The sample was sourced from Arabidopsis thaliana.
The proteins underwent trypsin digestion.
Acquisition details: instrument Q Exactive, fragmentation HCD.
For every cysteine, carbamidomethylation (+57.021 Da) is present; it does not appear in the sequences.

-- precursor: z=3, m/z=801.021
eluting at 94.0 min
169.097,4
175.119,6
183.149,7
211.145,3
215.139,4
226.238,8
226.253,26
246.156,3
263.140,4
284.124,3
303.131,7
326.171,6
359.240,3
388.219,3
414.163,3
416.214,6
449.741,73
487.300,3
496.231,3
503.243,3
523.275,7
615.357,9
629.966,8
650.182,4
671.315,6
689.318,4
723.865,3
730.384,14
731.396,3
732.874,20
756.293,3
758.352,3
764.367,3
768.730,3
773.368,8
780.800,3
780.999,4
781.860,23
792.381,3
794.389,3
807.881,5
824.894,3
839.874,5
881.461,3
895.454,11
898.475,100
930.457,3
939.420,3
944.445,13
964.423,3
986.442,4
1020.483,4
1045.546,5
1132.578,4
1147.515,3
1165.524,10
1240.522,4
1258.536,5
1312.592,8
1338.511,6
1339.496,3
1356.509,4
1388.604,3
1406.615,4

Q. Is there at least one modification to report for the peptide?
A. Yes. What should be reported: phosphorylation on S7.

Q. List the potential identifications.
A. TSNLSWS(+79.97)PGSGDSFPADQQLAR [90%]; else TSNLSWSPGS(+79.97)GDSFPADQQLAR [5%]
Localization is not certain.

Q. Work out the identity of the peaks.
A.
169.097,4 int. PA
175.119,6 y1
183.149,7 ?
211.145,3 ?
215.139,4 ?
226.238,8 ?
226.253,26 ?
246.156,3 y2
263.140,4 ?
284.124,3 int. PAD
303.131,7 b3
326.171,6 ?
359.240,3 y3
388.219,3 a4
414.163,3 int. PGSGD
416.214,6 b4
449.741,73 y8++
487.300,3 y4
496.231,3 ?
503.243,3 b5
523.275,7 y9++
615.357,9 y5
629.966,8 ?
650.182,4 ?
671.315,6 b6-H2O
689.318,4 b6
723.865,3 ?
730.384,14 y6
731.396,3 ?
732.874,20 ?
756.293,3 ?
758.352,3 b7-H3PO4
764.367,3 y15-H2O++
768.730,3 ?
773.368,8 y15++
780.800,3 ?
780.999,4 ?
781.860,23 ?
792.381,3 ?
794.389,3 ?
807.881,5 y16-H3PO4++
824.894,3 ?
839.874,5 ?
881.461,3 ?
895.454,11 ?
898.475,100 y8
930.457,3 ?
939.420,3 ?
944.445,13 ?
964.423,3 ?
986.442,4 ?
1020.483,4 ?
1045.546,5 y9
1132.578,4 y10
1147.515,3 ?
1165.524,10 ?
1240.522,4 ?
1258.536,5 b13-H3PO4
1312.592,8 ?
1338.511,6 b13-H2O
1339.496,3 b13-NH3
1356.509,4 b13
1388.604,3 ?
1406.615,4 ?

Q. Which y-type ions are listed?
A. y1, y2, y3, y4, y5, y6, y8, y9, y10 and y15.